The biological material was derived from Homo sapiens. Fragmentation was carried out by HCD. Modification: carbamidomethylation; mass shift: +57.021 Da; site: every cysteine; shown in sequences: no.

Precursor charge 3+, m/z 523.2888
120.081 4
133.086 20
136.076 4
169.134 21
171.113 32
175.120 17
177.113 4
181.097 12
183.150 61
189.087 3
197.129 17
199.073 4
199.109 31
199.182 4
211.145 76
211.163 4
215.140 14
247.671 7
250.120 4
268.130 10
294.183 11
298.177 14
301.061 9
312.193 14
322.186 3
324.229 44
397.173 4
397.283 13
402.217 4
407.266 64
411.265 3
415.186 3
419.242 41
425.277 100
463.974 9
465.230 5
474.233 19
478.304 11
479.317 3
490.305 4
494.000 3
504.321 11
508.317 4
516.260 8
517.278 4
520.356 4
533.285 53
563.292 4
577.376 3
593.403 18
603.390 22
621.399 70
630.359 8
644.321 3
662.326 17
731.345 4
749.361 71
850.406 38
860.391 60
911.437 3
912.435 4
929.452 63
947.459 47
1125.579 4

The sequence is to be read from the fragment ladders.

The precursor ion at m/z 523.2888 carries charge 3+, so its neutral mass is 1566.845 Da.

From the C-terminus, the y series, with water plus one proton (19.018) as its origin:
y1 175.120: +156.102 = R
y2 322.186: +147.066 = F
y3 419.242: +97.056 = P
y4 533.285: +114.043 = N
y5 662.326: +129.041 = E
y6 749.361: +87.035 = S
y7 850.406: +101.045 = T
y8 947.459: +97.053 = P
Gap between the last y ion and the whole peptide (MH+): 620.39 = residues not identified by this step

b series | from N-terminus | start H+ (1.007):
b2 211.145: +210.138 = maybe L/I + P; order not shown
b3 324.229: +113.084 = L/I
b4 425.277: +101.048 = T
b6 621.399: +196.122 = maybe P + V; order not shown

What the steps support is [gap 210.138]LT[gap 196.122]PTSENPFR; they leave the rest open. I and L are not distinguished.

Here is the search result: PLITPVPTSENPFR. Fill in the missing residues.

210.138: PL, 210.137 by calculation
196.122: PV, 196.121 by calculation
Peptide mass: 1566.841 Da (calculated).

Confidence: firm, 99%
Peak annotations: 120.081 = F immonium | 169.134 = internal PV-CO | 171.113 = internal TP-CO | 175.120 = y1 | 181.097 = internal TP-H2O | 183.150 = a2 | 189.087 = internal TS | 197.129 = internal PV | 199.109 = internal TP | 211.145 = b2 | 215.140 = internal IT | 294.183 = internal PVP | 298.177 = internal TPV | 312.193 = internal ITP | 322.186 = y2 | 324.229 = b3 | 397.283 = a4 | 402.217 = y3-NH3 | 407.266 = b4-H2O | 415.186 = internal PTSE | 419.242 = y3 | 425.277 = b4 | 465.230 = y8-H2O^2+ | 474.233 = y8^2+ | 504.321 = b5-H2O | 516.260 = y4-NH3 | 533.285 = y4 | 563.292 = y10-H2O^2+ | 593.403 = a6 | 603.390 = b6-H2O | 621.399 = b6 | 644.321 = y5-H2O | 662.326 = y5 | 731.345 = y6-H2O | 749.361 = y6 | 850.406 = y7 | 929.452 = y8-H2O | 947.459 = y8 | 1125.579 = y10-H2O